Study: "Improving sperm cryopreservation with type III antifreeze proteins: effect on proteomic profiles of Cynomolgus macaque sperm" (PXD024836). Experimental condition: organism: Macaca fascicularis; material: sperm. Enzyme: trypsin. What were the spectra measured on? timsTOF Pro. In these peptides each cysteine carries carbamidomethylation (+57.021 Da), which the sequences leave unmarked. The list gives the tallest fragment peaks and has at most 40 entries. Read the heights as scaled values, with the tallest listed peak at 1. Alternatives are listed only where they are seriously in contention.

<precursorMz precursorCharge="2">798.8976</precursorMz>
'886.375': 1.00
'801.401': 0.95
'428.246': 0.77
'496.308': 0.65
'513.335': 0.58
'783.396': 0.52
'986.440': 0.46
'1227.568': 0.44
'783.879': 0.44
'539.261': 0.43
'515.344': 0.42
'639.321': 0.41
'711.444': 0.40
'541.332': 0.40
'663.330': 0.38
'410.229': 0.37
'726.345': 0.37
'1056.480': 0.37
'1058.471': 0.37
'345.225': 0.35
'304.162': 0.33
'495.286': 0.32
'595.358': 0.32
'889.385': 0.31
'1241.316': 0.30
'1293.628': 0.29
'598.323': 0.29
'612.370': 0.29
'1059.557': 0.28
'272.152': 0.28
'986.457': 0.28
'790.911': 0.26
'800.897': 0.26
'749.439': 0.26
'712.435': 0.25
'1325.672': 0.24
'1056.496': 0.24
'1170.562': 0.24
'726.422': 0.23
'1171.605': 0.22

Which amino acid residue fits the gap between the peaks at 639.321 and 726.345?
Gap: 87.024 | Match: serine (S) | Residue mass: 87.032

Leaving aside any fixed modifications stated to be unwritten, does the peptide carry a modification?
No.

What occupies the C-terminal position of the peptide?
R, that is, arginine.

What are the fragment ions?
y(2) +ER = 304.162, y(5) +TPH = 639.321, y(6) +S = 726.345, y(7) +C = 886.375, y(9) +AV = 1056.496, y(12) +VGL = 1325.672, y(12)++ = 663.330, b(5) = 428.246, b(6) +L = 541.332, b(7) +A = 612.370, b(8) +V = 711.444, b(11) +CST = 1059.557, a(6) = 513.335

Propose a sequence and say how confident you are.
TGLVGLAVCSTPHER
ID confidence: high
Lower-ranked matches: none in contention

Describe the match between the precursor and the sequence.
Against the calculated m/z of 798.9118, the error is -17.7 ppm.

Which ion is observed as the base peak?
For m/z 886.375, the assignment is y(7): the last 7 residues (CSTPHER), charge 1+.

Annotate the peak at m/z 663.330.
m/z 663.330 is due to y(12)++, that is, the last 12 residues (VGLAVCSTPHER), charge 2+.

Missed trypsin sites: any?
No missed sites.